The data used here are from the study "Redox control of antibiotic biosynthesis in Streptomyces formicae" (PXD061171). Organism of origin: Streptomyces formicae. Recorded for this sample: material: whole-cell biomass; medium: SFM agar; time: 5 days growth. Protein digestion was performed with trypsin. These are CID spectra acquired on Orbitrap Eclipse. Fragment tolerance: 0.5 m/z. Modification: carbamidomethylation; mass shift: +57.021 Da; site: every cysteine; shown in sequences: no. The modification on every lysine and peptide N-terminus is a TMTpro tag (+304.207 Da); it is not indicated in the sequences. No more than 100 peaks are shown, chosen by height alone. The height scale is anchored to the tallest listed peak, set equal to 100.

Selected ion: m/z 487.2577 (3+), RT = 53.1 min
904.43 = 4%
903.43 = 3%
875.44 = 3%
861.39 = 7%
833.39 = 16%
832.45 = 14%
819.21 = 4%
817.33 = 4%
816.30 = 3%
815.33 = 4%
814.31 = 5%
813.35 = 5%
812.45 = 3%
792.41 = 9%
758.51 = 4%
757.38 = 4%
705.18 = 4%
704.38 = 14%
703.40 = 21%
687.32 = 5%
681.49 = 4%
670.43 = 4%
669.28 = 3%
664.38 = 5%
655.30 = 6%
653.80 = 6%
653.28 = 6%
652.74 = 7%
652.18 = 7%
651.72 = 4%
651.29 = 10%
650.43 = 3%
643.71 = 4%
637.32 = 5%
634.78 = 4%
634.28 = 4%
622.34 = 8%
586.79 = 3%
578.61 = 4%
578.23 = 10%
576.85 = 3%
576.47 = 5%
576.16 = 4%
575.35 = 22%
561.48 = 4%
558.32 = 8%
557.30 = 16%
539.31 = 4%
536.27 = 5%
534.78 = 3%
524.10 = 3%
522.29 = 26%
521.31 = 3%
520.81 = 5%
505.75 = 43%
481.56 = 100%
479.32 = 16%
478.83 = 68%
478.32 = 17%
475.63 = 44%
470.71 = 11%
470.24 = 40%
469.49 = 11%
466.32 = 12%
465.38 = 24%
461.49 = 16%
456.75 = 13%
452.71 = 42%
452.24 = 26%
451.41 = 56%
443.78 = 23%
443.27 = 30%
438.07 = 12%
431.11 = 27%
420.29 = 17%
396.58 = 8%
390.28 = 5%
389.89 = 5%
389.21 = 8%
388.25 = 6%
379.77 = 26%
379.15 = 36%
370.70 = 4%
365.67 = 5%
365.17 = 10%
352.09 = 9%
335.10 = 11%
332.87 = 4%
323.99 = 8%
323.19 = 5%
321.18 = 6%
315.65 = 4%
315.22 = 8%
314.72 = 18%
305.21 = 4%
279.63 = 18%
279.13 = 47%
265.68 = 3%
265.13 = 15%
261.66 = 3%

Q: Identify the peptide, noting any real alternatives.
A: DHAEQWTLR, confident, 99%

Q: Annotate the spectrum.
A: [(279.13, "b2++ or y4-H2O++"), (314.72, "b3++"), (352.09, "y5++"), (379.15, "b4++"), (389.21, "y3"), (420.29, "b1"), (443.27, "b5++ or y7-H2O++"), (452.71, "y7++"), (481.56, "prec-H2O+++"), (557.30, "b2"), (558.32, "b2 isotope"), (575.35, "y4"), (576.16, "y4 isotope"), (703.40, "y5"), (757.38, "b4"), (832.45, "y6"), (903.43, "y7")]

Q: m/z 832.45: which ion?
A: m/z 832.45 corresponds to y6, i.e. the last 6 residues (EQWTLR), charge 1+.

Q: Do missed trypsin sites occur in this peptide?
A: There are none.

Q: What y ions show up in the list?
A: y3, y4, y5, y6 and y7.